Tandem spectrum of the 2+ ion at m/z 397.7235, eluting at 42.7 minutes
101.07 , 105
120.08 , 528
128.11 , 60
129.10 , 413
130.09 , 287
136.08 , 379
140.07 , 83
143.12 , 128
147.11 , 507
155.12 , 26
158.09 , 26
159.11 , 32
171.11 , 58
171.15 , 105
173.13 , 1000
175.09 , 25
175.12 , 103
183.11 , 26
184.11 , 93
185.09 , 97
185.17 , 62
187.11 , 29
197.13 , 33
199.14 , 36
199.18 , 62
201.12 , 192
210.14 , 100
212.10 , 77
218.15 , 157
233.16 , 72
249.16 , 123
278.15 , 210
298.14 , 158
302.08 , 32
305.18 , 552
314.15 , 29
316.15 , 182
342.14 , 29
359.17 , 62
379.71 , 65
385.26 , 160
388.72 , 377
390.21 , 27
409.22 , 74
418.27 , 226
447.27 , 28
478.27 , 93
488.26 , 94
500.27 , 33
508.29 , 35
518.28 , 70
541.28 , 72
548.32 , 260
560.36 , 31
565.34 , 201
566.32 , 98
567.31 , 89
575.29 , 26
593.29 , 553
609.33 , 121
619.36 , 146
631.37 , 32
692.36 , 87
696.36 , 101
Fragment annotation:
y1: 147.11
y2: 218.15
y3: 305.18
y4: 418.27
y5: 565.34
y1-H2O: 129.10
y1-NH3: 130.09
y2-NH3: 201.12
b2-H2O: 212.10
b3-H2O: 359.17
a1: 101.07
precursor-H2O++: 388.72
imm(F): 120.08
Possible identities:
#1 QTFLSAK [almost certain, 99%]
PTMs: none; Formula: C36H59N9O11; Monoisotopic mass: 793.4334 Da; Mass error: -1.2 ppm; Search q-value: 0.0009; Protein match: Cytosolic protein (BSQ49_07720, A0A3S6QQW3); Position in protein: 46-52; Protein's organism: Liquorilactobacillus hordei; Neutral mass: 793.432 Da; Order not fixed by the main ion series: Q1-T2
Probable second peptide in the scan: TVDSLMK, charge 2, m/z 397.21; its peaks: y2 278.15, b3 316.15, y4 478.27, y5 593.29, y6 692.36

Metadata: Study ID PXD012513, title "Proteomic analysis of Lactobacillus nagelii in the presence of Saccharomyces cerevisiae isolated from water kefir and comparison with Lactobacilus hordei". Sample details: organism: Liquorilactobacillus hordei; strain: TMW 1.1822; material: whole culture cells; treatment: none (single culture); time: 10 hour; medium: water kefir medium. Enzyme used for proteolysis: trypsin. Instrument: Q Exactive HF, HCD.